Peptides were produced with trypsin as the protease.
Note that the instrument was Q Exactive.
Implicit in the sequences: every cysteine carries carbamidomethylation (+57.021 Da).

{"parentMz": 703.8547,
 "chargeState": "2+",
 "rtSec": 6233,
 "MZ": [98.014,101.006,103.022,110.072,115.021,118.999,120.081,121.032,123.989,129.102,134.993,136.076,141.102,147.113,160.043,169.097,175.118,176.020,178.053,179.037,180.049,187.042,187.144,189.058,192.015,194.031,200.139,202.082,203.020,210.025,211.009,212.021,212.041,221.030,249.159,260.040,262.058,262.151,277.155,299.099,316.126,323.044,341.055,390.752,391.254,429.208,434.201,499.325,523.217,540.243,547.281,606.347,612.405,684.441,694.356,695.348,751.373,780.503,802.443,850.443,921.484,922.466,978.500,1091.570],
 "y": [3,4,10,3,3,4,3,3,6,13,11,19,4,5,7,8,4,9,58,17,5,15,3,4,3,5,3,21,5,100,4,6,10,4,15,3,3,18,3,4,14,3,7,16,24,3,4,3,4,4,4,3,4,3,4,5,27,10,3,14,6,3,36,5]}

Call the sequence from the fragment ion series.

The neutral mass is 1405.695 Da for the 2+ precursor at m/z 703.8547.

y series from the C-terminal end, starting value H2O + H+ (19.018):
y1 175.118: +156.100 = R
y2 262.151: +87.033 = S
y4 434.201: +172.050 = a mass that would fit D + G
y5 547.281: +113.080 = L/I
y6 694.356: +147.075 = F
y7 751.373: +57.017 = G
y8 850.443: +99.070 = V
y9 921.484: +71.041 = A
y10 978.500: +57.016 = G
y11 1091.570: +113.070 = L/I
From the last y ion to the whole peptide (MH+): 315.13 = a mass that would fit E + W

With a proton (1.007) as the starting point, the b ladder from the N-terminus reads:
b2 202.082: +201.075 = a mass that would fit N + S
b3 316.126: +114.044 = N
b4 429.208: +113.082 = L/I

From these steps alone: {201.075}NLGAVGFL{172.050}SR. Each L may be isoleucine.

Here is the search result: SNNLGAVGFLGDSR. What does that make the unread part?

- SN: calculated 201.075, observed 201.075
- GD: calculated 172.048, observed 172.050
Whole peptide: calculated 1405.695 Da, measured 1405.695.

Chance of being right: 0.99
Ions assigned: 978.500: y10, 751.373: y7, 202.082: b2, 262.151: y2, 850.443: y8, 316.126: b3, 921.484: y9, 1091.570: y11, 695.348: p-NH3^2, 434.201: y4, 540.243: b6-NH3, 175.118: y1, 547.281: y5, 694.356: y6, 299.099: b3-NH3, 429.208: b4, 120.081: Imm-F